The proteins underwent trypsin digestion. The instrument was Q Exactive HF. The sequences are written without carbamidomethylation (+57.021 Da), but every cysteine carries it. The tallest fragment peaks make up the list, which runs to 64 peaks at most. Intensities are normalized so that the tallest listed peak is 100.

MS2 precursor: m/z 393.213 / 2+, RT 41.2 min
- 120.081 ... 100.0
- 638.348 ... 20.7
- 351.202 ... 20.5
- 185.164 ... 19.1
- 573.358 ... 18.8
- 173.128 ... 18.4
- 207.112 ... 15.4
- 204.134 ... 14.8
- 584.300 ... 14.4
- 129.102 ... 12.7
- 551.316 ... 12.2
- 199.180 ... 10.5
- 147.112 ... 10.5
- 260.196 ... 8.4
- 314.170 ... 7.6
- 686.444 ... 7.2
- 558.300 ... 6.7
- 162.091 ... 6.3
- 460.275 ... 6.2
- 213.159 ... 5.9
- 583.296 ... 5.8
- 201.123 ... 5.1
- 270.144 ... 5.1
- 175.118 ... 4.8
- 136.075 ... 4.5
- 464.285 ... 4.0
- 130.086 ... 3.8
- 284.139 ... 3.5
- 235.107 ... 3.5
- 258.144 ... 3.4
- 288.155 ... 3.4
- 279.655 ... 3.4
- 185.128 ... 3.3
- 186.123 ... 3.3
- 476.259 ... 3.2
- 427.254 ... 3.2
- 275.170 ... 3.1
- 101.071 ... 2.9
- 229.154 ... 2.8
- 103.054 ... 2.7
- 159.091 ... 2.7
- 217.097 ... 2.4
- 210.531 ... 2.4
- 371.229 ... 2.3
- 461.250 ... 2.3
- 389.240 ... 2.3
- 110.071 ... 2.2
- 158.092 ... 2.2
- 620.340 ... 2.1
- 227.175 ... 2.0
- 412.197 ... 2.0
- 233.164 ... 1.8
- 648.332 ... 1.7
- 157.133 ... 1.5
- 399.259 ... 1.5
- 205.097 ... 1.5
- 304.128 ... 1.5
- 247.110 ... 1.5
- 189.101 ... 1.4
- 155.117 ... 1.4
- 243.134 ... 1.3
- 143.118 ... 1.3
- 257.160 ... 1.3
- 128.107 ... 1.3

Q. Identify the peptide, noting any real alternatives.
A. FSSLFGK
Confidence in the match: very high
Alternative assignments: none

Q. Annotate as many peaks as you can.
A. 120.081 (F immonium); 638.348 (y6); 351.202 (y3); 173.128 (internal-SL-CO); 207.112 (a2); 204.134 (y2); 129.102 (y1-H2O); 551.316 (y5); 147.112 (y1); 201.123 (internal-SL); 270.144 (internal-SSL-H2O); 464.285 (y4); 130.086 (y1-NH3); 235.107 (b2); 288.155 (internal-SSL); 186.123 (y2-H2O); 217.097 (b2-H2O); 620.340 (y6-H2O); 205.097 (internal-FG); 304.128 (b3-H2O)

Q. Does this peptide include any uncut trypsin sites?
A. None.

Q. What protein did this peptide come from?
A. Sorting nexin-30-like (LOC116300180, A0A6P8IBU1, Actinia tenebrosa), residues 364 to 370.

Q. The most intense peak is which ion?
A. At m/z 120.081: F immonium, corresponding to the immonium ion of phenylalanine.

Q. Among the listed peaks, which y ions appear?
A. y1, y2, y3, y4, y5 and y6.